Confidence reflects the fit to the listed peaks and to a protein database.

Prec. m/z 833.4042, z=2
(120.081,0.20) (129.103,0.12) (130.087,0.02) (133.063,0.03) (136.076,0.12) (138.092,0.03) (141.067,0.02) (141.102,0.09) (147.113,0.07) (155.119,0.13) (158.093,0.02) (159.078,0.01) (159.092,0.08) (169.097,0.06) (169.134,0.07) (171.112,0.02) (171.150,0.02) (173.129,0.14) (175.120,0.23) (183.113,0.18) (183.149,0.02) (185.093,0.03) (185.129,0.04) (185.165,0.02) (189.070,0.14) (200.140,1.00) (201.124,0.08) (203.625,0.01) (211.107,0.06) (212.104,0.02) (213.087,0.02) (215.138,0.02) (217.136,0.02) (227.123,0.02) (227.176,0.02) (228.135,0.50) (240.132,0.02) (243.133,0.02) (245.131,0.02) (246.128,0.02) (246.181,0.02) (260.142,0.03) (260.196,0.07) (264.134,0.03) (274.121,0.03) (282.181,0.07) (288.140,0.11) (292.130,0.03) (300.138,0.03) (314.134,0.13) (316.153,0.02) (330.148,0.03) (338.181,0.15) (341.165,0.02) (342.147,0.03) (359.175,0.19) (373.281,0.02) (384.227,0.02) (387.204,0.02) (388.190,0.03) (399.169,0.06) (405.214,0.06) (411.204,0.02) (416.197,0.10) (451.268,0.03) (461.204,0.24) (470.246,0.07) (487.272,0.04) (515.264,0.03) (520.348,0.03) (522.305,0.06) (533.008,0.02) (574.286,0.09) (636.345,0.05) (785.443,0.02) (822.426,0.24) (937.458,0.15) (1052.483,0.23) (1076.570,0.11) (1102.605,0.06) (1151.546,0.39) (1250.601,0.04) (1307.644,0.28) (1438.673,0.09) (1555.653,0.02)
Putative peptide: NLMGVVDDWNALYR
Reliability: 99%
Elemental formula: C74H112N20O22S
Precursor mass error: -2.5 ppm
Intensity explained: 62%
Cleavages seen: 12 of 13
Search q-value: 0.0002
Stretches of unproven order: N1-L2
Fragment annotation:
ion	m/z
y1	175.120
y2	338.181
y3	451.268
y4	522.305
y5	636.345
y6	822.426
y7	937.458
y8	1052.483
y9	1151.546
y10	1250.601
y11	1307.644
y12	1438.673
b2	228.135
b3	359.175
b4	416.197
b5	515.264
y1-NH3	158.093
b2-NH3	211.107
b3-H2O	341.165
b3-NH3	342.147
b4-NH3	399.169
a2	200.140
a5	487.272
internal AL	185.129
internal MG	189.070
internal LM-CO	217.136
internal LM	245.131
internal MGV	288.140
internal MGVV	387.204
imm(Y)	136.076
imm(W)	159.092

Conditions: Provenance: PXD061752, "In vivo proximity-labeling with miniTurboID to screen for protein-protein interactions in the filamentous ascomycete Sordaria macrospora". Organism: Sordaria macrospora. Mycelium grown 3 days in BMM, biotin pulse; lysis, Strep-Tactin affinity capture of biotinylated proteins, SDS-PAGE, in-gel trypsin digestion, C18 StageTips; nanoLC C18 on Q Exactive HF, data-dependent top10 HCD; MaxQuant LFQ. Conditions of this sample: material: mycelium, biotin affinity-enriched proteins; medium: Biomalt maize medium. For digestion, trypsin was used. Recorded on Q Exactive HF. Where isotope peaks gave a fragment's charge, it was converted to its singly charged m/z.